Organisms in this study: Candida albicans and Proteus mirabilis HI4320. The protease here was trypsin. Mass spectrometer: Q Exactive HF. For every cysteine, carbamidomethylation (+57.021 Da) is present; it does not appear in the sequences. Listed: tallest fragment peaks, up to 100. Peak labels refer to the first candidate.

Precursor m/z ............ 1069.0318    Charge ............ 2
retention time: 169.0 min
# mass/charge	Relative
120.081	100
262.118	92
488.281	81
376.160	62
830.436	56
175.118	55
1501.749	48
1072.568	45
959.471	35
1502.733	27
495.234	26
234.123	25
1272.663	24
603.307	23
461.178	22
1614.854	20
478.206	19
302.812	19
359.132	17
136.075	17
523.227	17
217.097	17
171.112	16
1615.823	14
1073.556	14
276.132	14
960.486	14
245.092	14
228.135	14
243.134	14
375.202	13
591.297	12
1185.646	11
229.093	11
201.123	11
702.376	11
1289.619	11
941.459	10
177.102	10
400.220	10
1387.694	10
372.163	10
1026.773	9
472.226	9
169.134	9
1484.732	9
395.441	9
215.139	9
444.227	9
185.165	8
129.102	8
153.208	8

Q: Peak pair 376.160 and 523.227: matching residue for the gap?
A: The spacing of 147.067 matches phenylalanine (F), whose residue mass is 147.068.

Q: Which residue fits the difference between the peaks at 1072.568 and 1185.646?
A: The step is 113.078; leucine or isoleucine (L/I) has residue mass 113.084 and matches it.

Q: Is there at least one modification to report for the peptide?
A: No.

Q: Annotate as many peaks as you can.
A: 120.081 = F immonium, 171.112 = internal AV, 175.118 = y1, 201.123 = internal SL, 215.139 = internal LE-CO, 228.135 = internal IN, 229.093 = internal NN, 234.123 = a2, 243.134 = internal LE, 245.092 = b2-NH3, 262.118 = b2, 359.132 = b3-NH3, 375.202 = internal NFI, 376.160 = b3, 400.220 = y3-NH3, 488.281 = y4, 495.234 = a4, 523.227 = b4, 603.307 = y5, 702.376 = y6, 830.436 = y8, 941.459 = y9-H2O, 959.471 = y9, 1072.568 = y10, 1185.646 = y11, 1272.663 = y12, 1289.619 = b11-H2O, 1387.694 = y13, 1484.732 = y14-NH3, 1501.749 = y14

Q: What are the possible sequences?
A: FNNFINDSLLEGAVDALER
Estimated confidence: very high

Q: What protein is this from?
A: 6,7-dimethyl-8-ribityllumazine synthase (ribH, B4EU19, Proteus mirabilis), residues 22 to 40.

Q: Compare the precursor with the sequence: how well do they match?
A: Using the theoretical m/z of 1069.0317, one obtains an error of +0.1 ppm.

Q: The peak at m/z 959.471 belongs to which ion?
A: m/z 959.471 is labelled y9, which refers to the last 9 residues (EGAVDALER), charge 1+.